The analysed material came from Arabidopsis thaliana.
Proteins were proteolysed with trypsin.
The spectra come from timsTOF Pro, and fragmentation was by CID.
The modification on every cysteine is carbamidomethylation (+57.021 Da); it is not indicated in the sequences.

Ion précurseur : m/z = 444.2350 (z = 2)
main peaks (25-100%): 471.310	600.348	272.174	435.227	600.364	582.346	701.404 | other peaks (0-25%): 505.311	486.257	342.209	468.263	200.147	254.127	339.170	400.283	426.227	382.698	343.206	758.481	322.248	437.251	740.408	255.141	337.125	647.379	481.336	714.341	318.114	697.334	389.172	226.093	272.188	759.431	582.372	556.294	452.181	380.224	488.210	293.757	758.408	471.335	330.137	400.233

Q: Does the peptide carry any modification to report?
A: None.

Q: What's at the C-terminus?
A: Residue: arginine (R).

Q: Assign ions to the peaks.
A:
| m/z | ion |
|---|---|
| 272.17 | y2 +PR |
| 471.31 | y4 +AK |
| 600.35 | y5 +E |
| 701.40 | y6 +T |
| 758.41 | y7 +G |
| 488.21 | b5 |
| 255.14 | y2-NH3 |
| 582.35 | y5-H2O |
| 740.41 | y7-H2O |
| 435.23 | prec-H2O^2 |

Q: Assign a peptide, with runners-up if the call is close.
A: EGTEAKPR
Estimated probability: 99%
Runners-up: none in contention

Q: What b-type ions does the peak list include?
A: b5.

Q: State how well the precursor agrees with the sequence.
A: Expected m/z 444.2327; deviation +5.2 ppm.